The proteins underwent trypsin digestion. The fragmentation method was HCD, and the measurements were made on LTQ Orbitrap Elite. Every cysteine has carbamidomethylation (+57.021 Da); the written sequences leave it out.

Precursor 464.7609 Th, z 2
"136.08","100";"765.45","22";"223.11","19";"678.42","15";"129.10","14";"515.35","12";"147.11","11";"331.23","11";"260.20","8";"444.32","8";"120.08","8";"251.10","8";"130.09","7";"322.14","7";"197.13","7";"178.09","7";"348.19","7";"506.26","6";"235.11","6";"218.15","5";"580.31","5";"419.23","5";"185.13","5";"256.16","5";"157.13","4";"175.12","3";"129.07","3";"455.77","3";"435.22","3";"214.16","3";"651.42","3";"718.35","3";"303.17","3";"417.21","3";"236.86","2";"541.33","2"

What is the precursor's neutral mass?
927.507 Da, obtained as 2 × (m/z − 1.00728).

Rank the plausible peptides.
YSYALALK (99%)

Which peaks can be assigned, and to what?
y1-H2O: 129.10
y1-NH3: 130.09
Imm-Y: 136.08
y1: 147.11
AL-CO internal: 157.13
AL internal: 185.13
a2: 223.11
YA internal: 235.11
b2: 251.10
ALA internal: 256.16
y2: 260.20
SYA internal: 322.14
y3: 331.23
YAL internal: 348.19
YALA internal: 419.23
SYAL internal: 435.22
y4: 444.32
y5: 515.35
y6: 678.42
y7: 765.45

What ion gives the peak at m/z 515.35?
mz=515.35; ion=y5; description=the last 5 residues (ALALK), charge 1+